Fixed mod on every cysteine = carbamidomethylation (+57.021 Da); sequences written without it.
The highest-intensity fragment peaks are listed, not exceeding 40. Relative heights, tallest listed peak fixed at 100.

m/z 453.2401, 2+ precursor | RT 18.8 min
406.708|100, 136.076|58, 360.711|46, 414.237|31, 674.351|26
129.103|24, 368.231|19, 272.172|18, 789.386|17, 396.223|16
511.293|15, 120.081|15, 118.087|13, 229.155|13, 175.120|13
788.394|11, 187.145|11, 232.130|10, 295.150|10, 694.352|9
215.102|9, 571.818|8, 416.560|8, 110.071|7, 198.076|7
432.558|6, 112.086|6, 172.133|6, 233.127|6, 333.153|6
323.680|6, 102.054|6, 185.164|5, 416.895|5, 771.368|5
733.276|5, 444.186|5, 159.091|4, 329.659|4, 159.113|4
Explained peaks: 118.087 = y1 | 136.076 = imm Y | 215.102 = y2-NH3 | 232.130 = y2 | 396.223 = b4-H2O | 414.237 = b4 | 511.293 = b5 | 674.351 = b6 | 771.368 = b7-NH3 | 788.394 = b7
Plausible peptides:
  KGLDPYNV, strong
Elemental formula: C41H64N10O13 | Calculated monoisotopic mass: 904.4654 Da | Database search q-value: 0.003 | Organism: Homo sapiens | Measured neutral mass: 904.466 Da | Cleavage: one end was not made by the enzyme | Residues the ladder does not order: K1-D4

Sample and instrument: Biological source: Homo sapiens. The protein sample was treated with trypsin for digestion. The instrument in this experiment was Orbitrap Fusion Lumos.